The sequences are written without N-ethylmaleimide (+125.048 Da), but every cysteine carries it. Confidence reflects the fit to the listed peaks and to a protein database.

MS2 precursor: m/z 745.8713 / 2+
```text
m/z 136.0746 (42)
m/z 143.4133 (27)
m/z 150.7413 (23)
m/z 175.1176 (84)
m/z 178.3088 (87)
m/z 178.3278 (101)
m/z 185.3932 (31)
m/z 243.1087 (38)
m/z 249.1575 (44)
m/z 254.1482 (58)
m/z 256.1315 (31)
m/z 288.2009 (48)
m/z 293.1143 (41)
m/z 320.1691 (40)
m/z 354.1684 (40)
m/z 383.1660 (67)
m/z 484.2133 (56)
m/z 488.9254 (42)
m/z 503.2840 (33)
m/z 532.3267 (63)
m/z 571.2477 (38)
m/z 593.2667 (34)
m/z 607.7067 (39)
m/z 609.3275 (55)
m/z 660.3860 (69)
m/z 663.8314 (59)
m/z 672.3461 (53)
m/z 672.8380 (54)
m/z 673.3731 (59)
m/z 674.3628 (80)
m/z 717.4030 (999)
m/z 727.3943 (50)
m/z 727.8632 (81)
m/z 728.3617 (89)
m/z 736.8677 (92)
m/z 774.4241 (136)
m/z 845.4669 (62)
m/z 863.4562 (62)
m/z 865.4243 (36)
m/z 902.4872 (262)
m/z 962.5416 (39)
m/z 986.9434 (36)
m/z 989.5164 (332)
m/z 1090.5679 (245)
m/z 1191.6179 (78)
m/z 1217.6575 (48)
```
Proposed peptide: GAGGGTTSGANGAMILR - very high
Modifications: none; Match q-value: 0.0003; Protein's organism: Rhodotorula toruloides
Peaks accounted for: 175.1176 -> y(1); 288.2009 -> y(2); 532.3267 -> y(4); 660.3860 -> y(6); 774.4241 -> y(7); 845.4669 -> y(8); 902.4872 -> y(9); 989.5164 -> y(10); 1090.5679 -> y(11); 1191.6179 -> y(12); 243.1087 -> b(4); 672.8380 -> y(15)-H2O++; 383.1660 -> b(6)-H2O; 484.2133 -> b(7)-H2O; 571.2477 -> b(8)-H2O; 736.8677 -> precursor-H2O++

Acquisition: Organisms in this study: Yarrowia lipolytica and Rhodotorula toruloides. Recorded for this sample: strain: IFO0880; material: cells; method: label-free data-dependent acquisition, Orbitrap Fusion Lumos. Protein digestion was performed with trypsin. Method used for fragmentation: HCD.